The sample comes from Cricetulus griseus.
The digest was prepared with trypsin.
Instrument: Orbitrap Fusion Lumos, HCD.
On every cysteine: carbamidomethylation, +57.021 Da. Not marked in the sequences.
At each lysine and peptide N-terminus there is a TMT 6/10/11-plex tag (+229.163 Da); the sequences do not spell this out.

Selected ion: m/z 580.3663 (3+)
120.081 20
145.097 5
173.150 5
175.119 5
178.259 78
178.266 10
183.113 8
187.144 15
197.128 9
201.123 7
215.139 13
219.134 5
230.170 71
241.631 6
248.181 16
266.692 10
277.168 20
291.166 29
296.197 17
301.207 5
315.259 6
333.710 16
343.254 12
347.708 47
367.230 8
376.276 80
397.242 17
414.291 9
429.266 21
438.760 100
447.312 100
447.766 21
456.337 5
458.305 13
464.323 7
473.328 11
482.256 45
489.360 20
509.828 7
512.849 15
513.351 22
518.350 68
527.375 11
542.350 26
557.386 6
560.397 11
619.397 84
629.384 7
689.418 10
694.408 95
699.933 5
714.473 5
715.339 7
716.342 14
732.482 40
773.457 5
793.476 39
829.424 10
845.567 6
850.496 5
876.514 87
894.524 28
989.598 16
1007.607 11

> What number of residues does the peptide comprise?
It has 12 residues.

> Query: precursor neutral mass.
The calculation (m/z − 1.00728) × 3 returns 1738.077 Da.

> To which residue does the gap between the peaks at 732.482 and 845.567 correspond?
Gap: 113.085 | Match: leucine or isoleucine (L/I) | Residue mass: 113.084

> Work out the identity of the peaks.
376.276 is y1+, 447.312 is y2+, 518.350 is y3+, 619.397 is y4+, 732.482 is y5+, 845.567 is y6+, 367.230 is b1+, 482.256 is b2+, 241.631 is b2++, 291.166 is b3++, 694.408 is b4+, 347.708 is b4++, 793.476 is b5+, 397.242 is b5++, 894.524 is b6+, 447.766 is b6++, 1007.607 is b7+, 714.473 is y5-H2O+, 876.514 is b6-H2O+, 438.760 is b6-H2O++, 989.598 is b7-H2O+, 183.113 is int VT-H2O, 187.144 is int TI-CO, 197.128 is int TI-H2O, 201.123 is int VT, 215.139 is int TI, 230.170 is cleaved tag

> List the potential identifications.
HDVIVTIITAAK (very high)

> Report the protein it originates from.
PDS5 cohesin associated factor A (Pds5a, A0A8C2LFI0), residues 377 to 388 (other genes whose proteins hold it: 1).

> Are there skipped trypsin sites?
No missed sites.

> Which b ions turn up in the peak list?
b1, b2, b3, b4, b5, b6 and b7.